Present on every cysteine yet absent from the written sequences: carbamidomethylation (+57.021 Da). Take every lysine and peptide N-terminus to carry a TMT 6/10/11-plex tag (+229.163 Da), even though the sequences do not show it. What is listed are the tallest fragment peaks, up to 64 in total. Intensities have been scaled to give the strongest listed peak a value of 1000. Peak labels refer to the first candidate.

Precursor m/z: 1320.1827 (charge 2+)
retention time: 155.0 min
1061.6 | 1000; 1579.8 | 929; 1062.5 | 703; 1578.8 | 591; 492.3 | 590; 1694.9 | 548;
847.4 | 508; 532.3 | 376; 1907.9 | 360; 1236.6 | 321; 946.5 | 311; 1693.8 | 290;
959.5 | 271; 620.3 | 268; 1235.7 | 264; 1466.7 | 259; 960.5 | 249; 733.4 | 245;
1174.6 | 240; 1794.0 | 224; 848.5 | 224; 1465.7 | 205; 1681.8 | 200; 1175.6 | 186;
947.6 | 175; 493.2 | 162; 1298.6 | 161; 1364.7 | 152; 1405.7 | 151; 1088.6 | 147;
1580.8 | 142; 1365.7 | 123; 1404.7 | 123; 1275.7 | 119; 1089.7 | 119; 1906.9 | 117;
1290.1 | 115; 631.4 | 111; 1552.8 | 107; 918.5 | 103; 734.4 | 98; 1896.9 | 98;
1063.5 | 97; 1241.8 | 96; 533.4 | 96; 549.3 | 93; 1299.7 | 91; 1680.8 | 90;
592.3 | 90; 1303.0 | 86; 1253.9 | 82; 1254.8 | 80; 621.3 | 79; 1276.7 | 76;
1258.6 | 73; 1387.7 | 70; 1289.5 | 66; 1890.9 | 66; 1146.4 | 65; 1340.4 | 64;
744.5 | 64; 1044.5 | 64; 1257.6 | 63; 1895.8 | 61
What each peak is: 532.3 y4+ | 631.4 y5+ | 744.5 y6+ | 959.5 y8+ | 1088.6 y9+ | 1235.7 y10+ | 1364.7 y11+ | 1465.7 y12+ | 1578.8 y13+ | 1693.8 y14+ | 1906.9 y16+ | 492.3 b2+ | 549.3 b3+ | 620.3 b4+ | 733.4 b5+ | 847.4 b6+ | 946.5 b7+ | 1061.6 b8+ | 1174.6 b9+ | 1275.7 b10+ | 1404.7 b11+ | 1680.8 b13+ | 1895.8 b15+ | 1044.5 b8-NH3+ | 1257.6 b10-H2O+ | 1258.6 b10-NH3+ | 1387.7 b11-NH3+ | 592.3 a4+ | 918.5 a7+ | 493.2 b2+ isotope | 533.4 y4+ isotope | 621.3 b4+ isotope | 734.4 b5+ isotope | 848.5 b6+ isotope | 947.6 b7+ isotope | 1062.5 b8+ isotope | 1089.7 y9+ isotope | 1175.6 b9+ isotope | 1276.7 b10+ isotope | 1365.7 y11+ isotope
Likeliest peptide: FDGALNVDLTEFQ(+0.98)TNLVPYPR (confidence 0.70) or FDGALNVDLTEFQTN(+0.98)LVPYPR (confidence 0.30)
Measured neutral mass: 2638.351 Da

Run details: Organism: Homo sapiens. Sample conditions: fraction: 17. The digest was prepared with trypsin. The instrument was Orbitrap Fusion Lumos, and the fragmentation method was CID. Low-resolution MS/MS; allow 0.5 m/z on fragment masses.